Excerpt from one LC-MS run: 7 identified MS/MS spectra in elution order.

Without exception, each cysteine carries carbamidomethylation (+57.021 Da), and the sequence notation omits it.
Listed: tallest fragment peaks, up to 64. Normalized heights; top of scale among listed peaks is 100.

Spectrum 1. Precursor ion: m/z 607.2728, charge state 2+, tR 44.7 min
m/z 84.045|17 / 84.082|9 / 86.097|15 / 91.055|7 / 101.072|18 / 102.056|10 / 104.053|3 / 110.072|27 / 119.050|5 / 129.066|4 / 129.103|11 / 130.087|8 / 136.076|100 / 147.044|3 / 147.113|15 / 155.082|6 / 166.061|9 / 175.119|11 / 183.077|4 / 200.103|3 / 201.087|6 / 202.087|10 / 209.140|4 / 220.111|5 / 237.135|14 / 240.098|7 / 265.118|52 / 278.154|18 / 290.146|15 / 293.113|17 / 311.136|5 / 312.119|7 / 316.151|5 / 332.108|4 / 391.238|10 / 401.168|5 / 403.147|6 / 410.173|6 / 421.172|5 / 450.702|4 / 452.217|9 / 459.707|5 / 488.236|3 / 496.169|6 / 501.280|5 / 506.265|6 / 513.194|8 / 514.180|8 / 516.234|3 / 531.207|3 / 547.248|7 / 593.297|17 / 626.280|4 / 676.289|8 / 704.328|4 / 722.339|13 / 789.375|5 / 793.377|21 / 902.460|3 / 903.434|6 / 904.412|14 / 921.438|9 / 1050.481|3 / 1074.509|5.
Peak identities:
147.113 → y1
278.154 → y2
391.238 → y3
506.265 → y4
593.297 → y5
722.339 → y6
793.377 → y7
921.438 → y8
1050.481 → y9
293.113 → b2
421.172 → b3
129.103 → y1-18
130.087 → y1-17
704.328 → y6-18
904.412 → y8-17
452.217 → y8-18(2+)
265.118 → a2
183.077 → AE-18 internal
200.103 → QA internal
201.087 → AE internal
316.151 → SDI internal
332.108 → ESD internal
403.147 → AESD internal
84.045 → imm. E-18
84.082 → imm. K-17
86.097 → imm. L/I
101.072 → imm. Q
102.056 → imm. E
104.053 → imm. M
136.076 → imm. Y
Putative peptide: YEQAESDIMK
Assignment confidence: very strong
Other possibilities: nothing close
Calculated monoisotopic mass: 1212.5333 Da; Error: -1.8 ppm; Share of listed intensity explained: 65%; Residues the ladder does not order: none

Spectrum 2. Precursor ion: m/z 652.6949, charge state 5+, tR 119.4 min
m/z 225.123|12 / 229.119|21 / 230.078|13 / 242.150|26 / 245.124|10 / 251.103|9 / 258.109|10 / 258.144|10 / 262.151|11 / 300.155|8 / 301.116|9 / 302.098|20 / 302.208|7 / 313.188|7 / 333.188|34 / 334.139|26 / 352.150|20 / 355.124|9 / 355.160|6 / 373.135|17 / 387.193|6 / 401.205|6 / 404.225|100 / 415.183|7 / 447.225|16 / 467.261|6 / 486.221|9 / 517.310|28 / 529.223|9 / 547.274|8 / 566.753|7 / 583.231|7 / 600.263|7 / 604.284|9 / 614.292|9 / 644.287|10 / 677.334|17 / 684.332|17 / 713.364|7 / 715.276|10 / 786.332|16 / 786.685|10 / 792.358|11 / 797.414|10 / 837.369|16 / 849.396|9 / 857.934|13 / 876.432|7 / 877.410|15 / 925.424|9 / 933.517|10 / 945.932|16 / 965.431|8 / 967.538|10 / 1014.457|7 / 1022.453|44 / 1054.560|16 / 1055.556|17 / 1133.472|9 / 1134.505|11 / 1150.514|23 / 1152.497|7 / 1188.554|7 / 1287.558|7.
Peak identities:
262.151 → y2
333.188 → y3
404.225 → y4
517.310 → y5
677.334 → y6
837.369 → y7
965.431 → y8
1022.453 → y9
1150.514 → y10
1287.558 → y11
644.287 → y11(2+)
877.410 → y15(2+)
945.932 → y16(2+)
792.358 → y20(3+)
925.424 → y24(3+)
258.109 → b3
373.135 → b4
486.221 → b5
786.332 → b8
1014.457 → b10
245.124 → y2-17
387.193 → y4-17
1133.472 → y10-17
566.753 → y10-18(2+)
355.124 → b4-18
583.231 → b6-18
229.119 → DL internal
230.078 → DN internal
300.155 → ADL internal
301.116 → DNA internal
302.098 → DAD internal
415.183 → DADL internal
447.225 → AVEF internal
Putative peptide: ADADLDNAVEFAHHGVFYHQGQCCIAASR
Assignment confidence: very strong
Other possibilities: nothing close
Calculated monoisotopic mass: 3258.4360 Da; Error: +0.7 ppm; Share of listed intensity explained: 62%; Residues the ladder does not order: A1-A3, D6-A8, F11-H13, G15-Y18, S28-R29

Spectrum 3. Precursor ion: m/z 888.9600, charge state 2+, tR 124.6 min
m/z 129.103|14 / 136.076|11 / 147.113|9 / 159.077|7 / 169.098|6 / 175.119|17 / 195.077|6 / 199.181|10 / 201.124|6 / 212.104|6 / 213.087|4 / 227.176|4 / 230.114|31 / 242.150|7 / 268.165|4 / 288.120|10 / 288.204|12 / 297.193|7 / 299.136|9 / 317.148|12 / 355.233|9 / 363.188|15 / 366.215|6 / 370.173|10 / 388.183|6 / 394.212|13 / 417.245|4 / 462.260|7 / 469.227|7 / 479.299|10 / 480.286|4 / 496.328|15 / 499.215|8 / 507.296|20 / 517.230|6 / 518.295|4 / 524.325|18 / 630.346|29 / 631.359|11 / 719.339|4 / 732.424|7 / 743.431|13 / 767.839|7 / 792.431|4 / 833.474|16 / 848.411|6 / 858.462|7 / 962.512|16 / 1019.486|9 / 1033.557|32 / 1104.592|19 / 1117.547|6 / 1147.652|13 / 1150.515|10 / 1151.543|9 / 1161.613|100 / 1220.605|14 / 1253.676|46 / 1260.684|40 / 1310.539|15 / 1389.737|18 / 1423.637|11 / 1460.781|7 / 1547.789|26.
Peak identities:
175.119 → y1
288.204 → y2
417.245 → y3
518.295 → y4
732.424 → y6
833.474 → y7
962.512 → y8
1033.557 → y9
1104.592 → y10
1161.613 → y11
1260.684 → y12
1389.737 → y13
1547.789 → y15
230.114 → b2
317.148 → b3
388.183 → b4
517.230 → b5
212.104 → b2-18
213.087 → b2-17
299.136 → b3-18
370.173 → b4-18
499.215 → b5-18
159.077 → SA internal
288.120 → SAE internal
Putative peptide: TQSAEVGAAETTLTELR
Assignment confidence: strong
Other possibilities: nothing close
Calculated monoisotopic mass: 1775.8901 Da; Error: +8.6 ppm; Share of listed intensity explained: 49%; Residues the ladder does not order: T1-Q2, T12-L13

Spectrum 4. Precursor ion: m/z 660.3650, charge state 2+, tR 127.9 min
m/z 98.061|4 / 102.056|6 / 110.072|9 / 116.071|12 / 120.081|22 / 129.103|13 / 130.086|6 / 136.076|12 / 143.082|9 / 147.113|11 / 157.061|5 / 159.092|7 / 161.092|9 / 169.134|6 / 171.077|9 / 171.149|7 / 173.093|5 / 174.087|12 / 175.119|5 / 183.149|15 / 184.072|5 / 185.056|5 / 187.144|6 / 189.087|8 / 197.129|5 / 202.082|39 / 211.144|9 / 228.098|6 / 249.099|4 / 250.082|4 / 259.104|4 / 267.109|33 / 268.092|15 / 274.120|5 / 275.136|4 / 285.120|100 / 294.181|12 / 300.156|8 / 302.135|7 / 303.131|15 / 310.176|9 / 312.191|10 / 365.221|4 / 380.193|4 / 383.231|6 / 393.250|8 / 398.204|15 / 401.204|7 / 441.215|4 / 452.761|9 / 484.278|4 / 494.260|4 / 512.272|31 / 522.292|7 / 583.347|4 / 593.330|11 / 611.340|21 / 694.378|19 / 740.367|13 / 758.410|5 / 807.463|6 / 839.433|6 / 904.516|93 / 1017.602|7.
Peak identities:
147.113 → y1
294.181 → y2
393.250 → y3
522.292 → y4
593.330 → y5
694.378 → y6
807.463 → y7
904.516 → y8
452.761 → y8(2+)
1017.602 → y9
202.082 → b2
303.131 → b3
129.103 → y1-18
130.086 → y1-17
184.072 → b2-18
185.056 → b2-17
285.120 → b3-18
398.204 → b4-18
174.087 → a2
275.136 → a3
161.092 → ST-28 internal
171.077 → ST-18 internal
173.093 → TA internal
183.149 → IP-28 internal
189.087 → ST internal
211.144 → IP internal
300.156 → AEV internal
302.135 → TAE internal
312.191 → TIP internal
383.231 → PITA internal
401.204 → TAEV internal
512.272 → PITAE internal
611.340 → PITAEV internal
102.056 → imm. E
120.081 → imm. F
Putative peptide: NSTIPITAEVFK
Assignment confidence: very strong
Other possibilities: nothing close
Calculated monoisotopic mass: 1318.7133 Da; Error: +1.7 ppm; Share of listed intensity explained: 73%; Residues the ladder does not order: N1-S2

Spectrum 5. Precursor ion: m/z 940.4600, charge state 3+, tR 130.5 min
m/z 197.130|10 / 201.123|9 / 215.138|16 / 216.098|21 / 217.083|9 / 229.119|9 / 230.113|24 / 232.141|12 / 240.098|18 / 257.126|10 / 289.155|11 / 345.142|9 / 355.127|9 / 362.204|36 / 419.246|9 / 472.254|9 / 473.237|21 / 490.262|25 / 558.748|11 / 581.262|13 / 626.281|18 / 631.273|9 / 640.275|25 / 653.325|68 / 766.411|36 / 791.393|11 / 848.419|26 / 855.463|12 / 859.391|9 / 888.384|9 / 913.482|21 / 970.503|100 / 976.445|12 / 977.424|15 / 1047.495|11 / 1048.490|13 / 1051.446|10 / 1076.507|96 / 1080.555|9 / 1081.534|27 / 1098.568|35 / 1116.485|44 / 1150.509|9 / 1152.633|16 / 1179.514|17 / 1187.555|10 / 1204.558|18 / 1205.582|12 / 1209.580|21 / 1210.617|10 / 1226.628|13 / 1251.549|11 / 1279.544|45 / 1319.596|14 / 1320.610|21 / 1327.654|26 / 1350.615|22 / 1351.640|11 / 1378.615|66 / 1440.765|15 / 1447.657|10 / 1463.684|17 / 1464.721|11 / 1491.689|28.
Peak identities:
362.204 → y4
490.262 → y5
653.325 → y6
766.411 → y7
913.482 → y8
970.503 → y9
1098.568 → y10
1226.628 → y11
1327.654 → y12
1440.765 → y13
229.119 → b2
859.391 → b7
1116.485 → b9
558.748 → b9(2+)
1279.544 → b10
640.275 → b10(2+)
1378.615 → b11
1491.689 → b12
472.254 → y5-18
473.237 → y5-17
1080.555 → y10-18
1081.534 → y10-17
1209.580 → y11-17
631.273 → b10-18(2+)
201.123 → a2
1251.549 → a10
1350.615 → a11
197.130 → LT-18 internal
215.138 → LT internal
217.083 → SE internal
230.113 → TQ internal
257.126 → QQ internal
Putative peptide: LDSEEERQEYVLTQQGFIYQGSAK selected as M+1
Assignment confidence: strong
Other possibilities: nothing close
Calculated monoisotopic mass: 2817.3457 Da; Share of listed intensity explained: 62%; Residues the ladder does not order: L1-D2, S3-R7, Q8-E9, G21-K24
Another precursor seems to contribute: NTSEQDQPMGGWEMIR, 2+, precursor 939.91. Ions: b2 216.098, y3 419.246, y6 791.393, y9 1076.507, y10 1204.558, y11 1319.596, y12 1447.657

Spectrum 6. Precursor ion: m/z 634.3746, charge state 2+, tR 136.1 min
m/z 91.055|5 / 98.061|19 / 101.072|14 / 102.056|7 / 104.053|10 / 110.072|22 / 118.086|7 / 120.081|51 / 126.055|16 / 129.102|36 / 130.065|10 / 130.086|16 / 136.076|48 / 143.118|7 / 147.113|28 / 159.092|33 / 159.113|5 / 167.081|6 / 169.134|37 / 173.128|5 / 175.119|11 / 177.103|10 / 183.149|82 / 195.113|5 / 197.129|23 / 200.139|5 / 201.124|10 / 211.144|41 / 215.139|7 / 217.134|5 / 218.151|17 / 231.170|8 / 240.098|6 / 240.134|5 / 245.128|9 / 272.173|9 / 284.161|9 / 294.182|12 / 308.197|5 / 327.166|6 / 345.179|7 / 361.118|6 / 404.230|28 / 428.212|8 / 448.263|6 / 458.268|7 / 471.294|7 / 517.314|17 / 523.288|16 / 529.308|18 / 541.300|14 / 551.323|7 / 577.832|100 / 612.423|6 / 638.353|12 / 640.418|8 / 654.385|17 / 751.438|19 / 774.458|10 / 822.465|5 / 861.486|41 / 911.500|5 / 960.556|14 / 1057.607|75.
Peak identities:
147.113 → y1
218.151 → y2
404.230 → y3
517.314 → y4
774.458 → y7
861.486 → y8
960.556 → y9
1057.607 → y10
529.308 → y10(2+)
577.832 → y11(2+)
211.144 → b2
308.197 → b3
551.323 → b6
638.353 → b7
751.438 → b8
129.102 → y1-18
130.086 → y1-17
200.139 → y2-18
201.124 → y2-17
183.149 → a2
169.134 → PV-28 internal
195.113 → PP internal
197.129 → PV internal
284.161 → PVS internal
294.182 → PPV internal
345.179 → SGSI internal
428.212 → PVSGS internal
541.300 → PVSGSI internal
159.092 → imm. W
Putative peptide: LPPVSGSIIWAK
Assignment confidence: very strong
Other possibilities: nothing close
Calculated monoisotopic mass: 1266.7336 Da; Error: +0.8 ppm; Share of listed intensity explained: 65%; Residues the ladder does not order: none

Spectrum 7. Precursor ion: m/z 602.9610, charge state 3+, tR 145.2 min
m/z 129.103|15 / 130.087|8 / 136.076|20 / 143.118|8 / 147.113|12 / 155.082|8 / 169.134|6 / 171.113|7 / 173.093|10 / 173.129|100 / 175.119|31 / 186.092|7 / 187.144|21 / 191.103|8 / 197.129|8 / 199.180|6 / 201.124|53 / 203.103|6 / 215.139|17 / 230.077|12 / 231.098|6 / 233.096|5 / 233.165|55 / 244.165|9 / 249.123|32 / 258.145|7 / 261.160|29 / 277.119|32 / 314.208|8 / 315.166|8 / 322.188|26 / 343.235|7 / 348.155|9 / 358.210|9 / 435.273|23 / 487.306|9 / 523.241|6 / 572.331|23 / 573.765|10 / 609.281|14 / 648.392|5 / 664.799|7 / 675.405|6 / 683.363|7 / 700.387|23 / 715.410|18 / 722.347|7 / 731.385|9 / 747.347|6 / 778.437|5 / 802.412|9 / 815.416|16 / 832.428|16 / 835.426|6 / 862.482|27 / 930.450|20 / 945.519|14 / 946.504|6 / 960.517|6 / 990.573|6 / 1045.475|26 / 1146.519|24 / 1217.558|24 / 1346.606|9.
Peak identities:
175.119 → y1
322.188 → y2
435.273 → y3
572.331 → y4
700.387 → y5
815.416 → y6
930.450 → y7
1045.475 → y8
523.241 → y8(2+)
1146.519 → y9
573.765 → y9(2+)
1217.558 → y10
609.281 → y10(2+)
1346.606 → y11
201.124 → b2
314.208 → b3
683.363 → y5-17
664.799 → y11-18(2+)
173.129 → a2
155.082 → AT-18 internal
173.093 → AT internal
233.165 → IF-28 internal
249.123 → FE-28 internal
261.160 → IF internal
277.119 → FE internal
348.155 → FEA internal
Putative peptide: SLIFEATDDDQHLFR
Assignment confidence: very strong
Other possibilities: nothing close
Calculated monoisotopic mass: 1805.8584 Da; Error: +1.5 ppm; Share of listed intensity explained: 63%; Residues the ladder does not order: S1-L2

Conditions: Source species: Homo sapiens. Recorded for this sample: material: colon mucosa biopsy (sigmoid); clinical group: ulcerative colitis (non-inflamed tissue); method: nanoLC C18, Q Exactive Plus, positive DDA, label-free. Precursor fragmentation: HCD.